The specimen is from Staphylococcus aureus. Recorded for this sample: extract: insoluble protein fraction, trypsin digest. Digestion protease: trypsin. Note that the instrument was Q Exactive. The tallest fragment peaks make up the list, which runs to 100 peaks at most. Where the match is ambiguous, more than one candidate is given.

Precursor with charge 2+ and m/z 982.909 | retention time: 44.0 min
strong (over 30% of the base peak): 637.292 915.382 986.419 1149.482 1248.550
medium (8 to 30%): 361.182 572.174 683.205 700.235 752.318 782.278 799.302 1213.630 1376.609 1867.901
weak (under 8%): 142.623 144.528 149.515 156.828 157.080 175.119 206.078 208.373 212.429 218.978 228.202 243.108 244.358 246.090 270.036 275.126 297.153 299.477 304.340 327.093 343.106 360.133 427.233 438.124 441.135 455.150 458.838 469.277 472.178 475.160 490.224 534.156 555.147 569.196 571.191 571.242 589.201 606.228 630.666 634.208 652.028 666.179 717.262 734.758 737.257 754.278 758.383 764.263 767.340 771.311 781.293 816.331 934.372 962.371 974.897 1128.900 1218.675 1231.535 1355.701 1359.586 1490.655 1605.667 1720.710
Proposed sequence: MNNDNQVYAYDFEGER
Est. probability: 0.99
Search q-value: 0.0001; Source protein: UTP--glucose-1-phosphate uridylyltransferase (gtaB, Q99RD4); Measured neutral mass: 1963.803 Da; Residues whose order the peaks leave open: M1-N2, G14-E15
Fragment ions: 175.119 -> y1; 361.182 -> y3; 490.224 -> y4; 637.292 -> y5; 752.318 -> y6; 915.382 -> y7; 986.419 -> y8; 1149.482 -> y9; 1248.550 -> y10; 1376.609 -> y11; 1490.655 -> y12; 1605.667 -> y13; 246.090 -> b2; 360.133 -> b3; 475.160 -> b4; 589.201 -> b5; 717.262 -> b6; 816.331 -> b7; 1359.586 -> y11-NH3; 343.106 -> b3-NH3; 571.191 -> b5-H2O; 572.174 -> b5-NH3; 700.235 -> b6-NH3; 799.302 -> b7-NH3; 962.371 -> b8-NH3; 243.108 -> internal NQ; 472.178 -> internal NDNQ